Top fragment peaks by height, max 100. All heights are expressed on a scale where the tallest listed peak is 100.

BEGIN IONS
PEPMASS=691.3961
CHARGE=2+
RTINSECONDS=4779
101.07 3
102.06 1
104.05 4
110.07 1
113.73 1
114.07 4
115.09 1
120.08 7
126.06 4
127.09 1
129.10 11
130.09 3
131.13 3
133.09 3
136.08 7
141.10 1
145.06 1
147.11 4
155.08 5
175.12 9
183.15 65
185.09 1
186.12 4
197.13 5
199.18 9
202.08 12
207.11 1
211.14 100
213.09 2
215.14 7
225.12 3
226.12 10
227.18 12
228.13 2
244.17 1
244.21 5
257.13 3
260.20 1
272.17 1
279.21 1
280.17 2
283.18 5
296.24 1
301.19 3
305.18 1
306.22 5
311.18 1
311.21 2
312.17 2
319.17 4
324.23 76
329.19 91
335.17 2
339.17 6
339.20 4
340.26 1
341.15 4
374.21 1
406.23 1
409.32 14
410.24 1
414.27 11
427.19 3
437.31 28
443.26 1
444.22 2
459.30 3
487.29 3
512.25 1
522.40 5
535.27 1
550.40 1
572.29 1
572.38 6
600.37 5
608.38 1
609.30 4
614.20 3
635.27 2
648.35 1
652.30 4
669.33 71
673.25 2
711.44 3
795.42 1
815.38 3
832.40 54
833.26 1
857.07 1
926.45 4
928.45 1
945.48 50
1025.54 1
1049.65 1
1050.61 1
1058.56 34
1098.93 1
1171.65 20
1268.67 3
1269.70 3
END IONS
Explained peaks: y1 +R = 175.12, y2 +P = 272.17, y3 +G = 329.19, y4 +D = 444.22, y6 +PQ = 669.33, y6^2 = 335.17, y7 +Y = 832.40, y8 +L = 945.48, y9 +L = 1058.56, y10 +L = 1171.65, b2 +IP = 211.14, b3 +L = 324.23, b4 +L = 437.31, b5 +L = 550.40, y3-NH3 = 312.17, y4-NH3 = 427.19, y6-NH3 = 652.30, y7-NH3 = 815.38, y8-NH3 = 928.45, b3-H2O = 306.22, a2 = 183.15, a3 = 296.24, a4 = 409.32, a5 = 522.40, GP-CO internal = 127.09, GP internal = 155.08, LL-CO internal = 199.18, PQ internal = 226.12, LL internal = 227.18, LLL internal = 340.26, PQD internal = 341.15, LYP internal = 374.21, LLYP internal = 487.29, PLLLY internal = 600.37, immonium Q = 101.07, immonium Y = 136.08
Suggested sequence: IPLLLYPQDGPR (near certain, 99%)
Mods: none
Molecular formula: C65H104N16O17
Monoisotopic mass: 1380.7765 Da
Precursor error: +0.8 ppm
Bond coverage: 9 of 11
Source protein: Prosaposin (PSAP, P07602)
Taxon: Homo sapiens

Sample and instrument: The origin of the sample is Homo sapiens. Conditions of this sample: material: primary macrophages; treatment: uninfected; time: 6 h; extract: phosphopeptide enrichment (iron affinity); method: Q Exactive positive DDA top10 HCD, 110 min gradient. The method of fragmentation was HCD.